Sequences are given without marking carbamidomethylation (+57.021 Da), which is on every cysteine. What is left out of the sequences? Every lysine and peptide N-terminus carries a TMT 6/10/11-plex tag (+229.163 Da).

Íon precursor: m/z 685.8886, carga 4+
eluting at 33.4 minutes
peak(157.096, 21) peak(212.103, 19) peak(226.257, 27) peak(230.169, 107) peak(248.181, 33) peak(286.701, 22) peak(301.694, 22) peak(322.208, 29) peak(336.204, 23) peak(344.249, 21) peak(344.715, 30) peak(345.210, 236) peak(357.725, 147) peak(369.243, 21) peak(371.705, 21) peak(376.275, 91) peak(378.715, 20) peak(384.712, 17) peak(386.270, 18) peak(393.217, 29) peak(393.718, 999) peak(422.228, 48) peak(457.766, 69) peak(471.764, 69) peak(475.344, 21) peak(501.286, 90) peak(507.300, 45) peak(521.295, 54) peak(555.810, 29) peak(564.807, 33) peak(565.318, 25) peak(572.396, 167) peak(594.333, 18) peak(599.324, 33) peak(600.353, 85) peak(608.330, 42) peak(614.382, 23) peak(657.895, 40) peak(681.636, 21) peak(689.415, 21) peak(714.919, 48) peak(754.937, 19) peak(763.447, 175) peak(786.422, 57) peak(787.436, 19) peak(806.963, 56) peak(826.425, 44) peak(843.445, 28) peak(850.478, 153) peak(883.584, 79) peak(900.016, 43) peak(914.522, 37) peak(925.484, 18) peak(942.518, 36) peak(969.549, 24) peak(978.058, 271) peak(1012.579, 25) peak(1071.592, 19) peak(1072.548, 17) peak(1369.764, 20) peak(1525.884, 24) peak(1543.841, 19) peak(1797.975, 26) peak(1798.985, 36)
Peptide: RPTSN[+0.9840]GVVSSPNSTSRPTLPVK
Match confidence: 99%
Other contenders: none found
Modified residues: deamidation on N5; Monoisotopic mass: 2739.5285 Da; Intensity explained: 72%; Backbone bonds with an ion: 15 of 21; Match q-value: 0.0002; Source protein: SUZ RNA-binding domain-containing (SZRD1, Q7Z422); Location: 65-86; Organism: Homo sapiens; Order taken from the database: P2-S4, T14-R16, P17-L19
Peak assignments: 393.718 is b5++ | 978.058 is y17++ | 763.447 is y12++ | 572.396 is y3 | 850.478 is y14++ | 230.169 is whole tag | 376.275 is y1 | 883.584 is y6 | 471.764 is b7++ | 786.422 is b5 | 806.963 is y13++ | 521.295 is b8++ | 714.919 is y11++ | 422.228 is b6++ | 826.425 is b6-NH3 | 900.016 is y15++ | 608.330 is b10++ | 657.895 is y10++ | 914.522 is a7 | 942.518 is b7 | 599.324 is b10-H2O++ | 564.807 is b9++ | 555.810 is b9-H2O++ | 843.445 is b6 | 969.549 is y17-NH3++ | 1525.884 is y12 | 336.204 is b4++ | 614.382 is y9++ | 286.701 is y3++ | 475.344 is y2 | 681.636 is parent-NH3++++ | 157.096 is internal GV | 212.103 is internal PN | 754.937 is y12-NH3++ | 386.270 is b1 | 925.484 is b7-NH3 | 384.712 is b5-H2O++

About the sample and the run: This sample is of Homo sapiens origin. Conditions of this sample: strain: SaOS-2; material: osteosarcoma cells; tmt mix: MST4 overexpression and empty vector control, three replicates each. Protease used: trypsin. The measurements used Orbitrap Fusion as the mass spectrometer and HCD for fragmentation.